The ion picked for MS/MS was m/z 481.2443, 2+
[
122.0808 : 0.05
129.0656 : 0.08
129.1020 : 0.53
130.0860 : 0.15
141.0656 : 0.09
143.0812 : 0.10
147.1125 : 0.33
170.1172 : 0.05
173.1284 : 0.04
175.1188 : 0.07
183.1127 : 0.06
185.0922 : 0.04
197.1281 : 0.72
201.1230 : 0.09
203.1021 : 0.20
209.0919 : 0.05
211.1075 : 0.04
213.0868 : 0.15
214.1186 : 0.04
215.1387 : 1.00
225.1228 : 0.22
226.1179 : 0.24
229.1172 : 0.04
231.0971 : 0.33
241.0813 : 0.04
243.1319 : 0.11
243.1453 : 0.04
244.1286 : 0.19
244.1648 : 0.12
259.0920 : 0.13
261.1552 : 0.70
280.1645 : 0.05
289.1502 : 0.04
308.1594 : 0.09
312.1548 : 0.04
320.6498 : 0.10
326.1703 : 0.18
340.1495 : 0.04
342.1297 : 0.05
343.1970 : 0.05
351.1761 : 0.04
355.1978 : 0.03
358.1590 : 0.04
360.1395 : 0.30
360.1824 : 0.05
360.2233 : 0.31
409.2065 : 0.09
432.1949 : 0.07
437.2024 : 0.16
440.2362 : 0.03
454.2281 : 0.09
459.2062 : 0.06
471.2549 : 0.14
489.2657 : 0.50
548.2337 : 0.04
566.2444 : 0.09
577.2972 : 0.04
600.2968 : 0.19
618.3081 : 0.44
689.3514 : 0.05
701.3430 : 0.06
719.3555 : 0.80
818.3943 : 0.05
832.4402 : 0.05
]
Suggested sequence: ELTEEVNK
Certainty: secure
Share of listed intensity explained: 73%
Bond coverage: 7 of 7
Source protein: Senescence domain-containing protein (Mp_7g01100, A0AAF6BUY2)
Protein positions: 464-471
Organism: Marchantia polymorpha
Order taken from the database: none
Explained peaks: 147.1125 y1 | 261.1552 y2 | 360.2233 y3 | 489.2657 y4 | 618.3081 y5 | 719.3555 y6 | 360.1824 y6 2+ | 832.4402 y7 | 243.1319 b2 | 129.1020 y1-H2O | 130.0860 y1-NH3 | 243.1453 y2-H2O | 244.1286 y2-NH3 | 343.1970 y3-NH3 | 471.2549 y4-H2O | 600.2968 y5-H2O | 351.1761 y6-H2O 2+ | 225.1228 b2-H2O | 326.1703 b3-H2O | 215.1387 a2 | 201.1230 int. EV-CO | 203.1021 int. TE-CO | 211.1075 int. EV-H2O | 213.0868 int. TE-H2O | 214.1186 int. VN | 229.1172 int. EV | 231.0971 int. TE | 241.0813 int. EE-H2O | 259.0920 int. EE | 340.1495 int. EEV-H2O | 342.1297 int. TEE-H2O | 358.1590 int. EEV | 360.1395 int. TEE | 459.2062 int. TEEV

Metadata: Taxonomy: Marchantia polymorpha. Cleaved with trypsin. How were the spectra acquired? On Orbitrap Exploris 480, using HCD.